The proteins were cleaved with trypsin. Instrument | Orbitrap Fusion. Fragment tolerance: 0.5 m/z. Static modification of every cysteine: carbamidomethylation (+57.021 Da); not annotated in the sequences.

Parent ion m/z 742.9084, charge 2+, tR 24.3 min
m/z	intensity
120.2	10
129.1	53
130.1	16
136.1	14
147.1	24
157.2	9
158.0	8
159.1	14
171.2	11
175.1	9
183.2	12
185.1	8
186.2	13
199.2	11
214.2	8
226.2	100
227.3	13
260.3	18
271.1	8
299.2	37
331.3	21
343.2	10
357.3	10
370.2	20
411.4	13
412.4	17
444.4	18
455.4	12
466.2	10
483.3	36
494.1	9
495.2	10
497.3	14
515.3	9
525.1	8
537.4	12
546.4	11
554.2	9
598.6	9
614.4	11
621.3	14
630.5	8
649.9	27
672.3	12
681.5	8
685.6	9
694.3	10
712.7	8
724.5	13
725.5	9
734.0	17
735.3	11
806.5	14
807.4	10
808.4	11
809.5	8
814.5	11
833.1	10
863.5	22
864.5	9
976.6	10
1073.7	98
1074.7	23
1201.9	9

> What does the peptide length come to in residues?
Length: 14 residues.

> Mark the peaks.
y1 +K at 147.1 | y2 +L at 260.3 | y3 +A at 331.3 | y5 +SQ at 546.4 | y7 +PY at 806.5 | y8 +G at 863.5 | y9 +I at 976.6 | y10 +P at 1073.7 | y10²⁺ at 537.4 | y11 +K at 1201.9 | y12²⁺ +P at 649.9 | y13²⁺ +A at 685.6 | b4 at 412.4 | y1-H2O at 129.1 | a2 at 159.1 | precursor-H2O²⁺ at 734.0 | Y immonium at 136.1 | y8+i at 864.5 | y10+i at 1074.7

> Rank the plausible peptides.
DAPKPIGPYSQALK (confidence 99%)

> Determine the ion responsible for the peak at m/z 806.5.
m/z 806.5 is due to y7, that is, the last 7 residues (PYSQALK), charge 1+.

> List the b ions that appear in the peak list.
b4.

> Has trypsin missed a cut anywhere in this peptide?
No, none.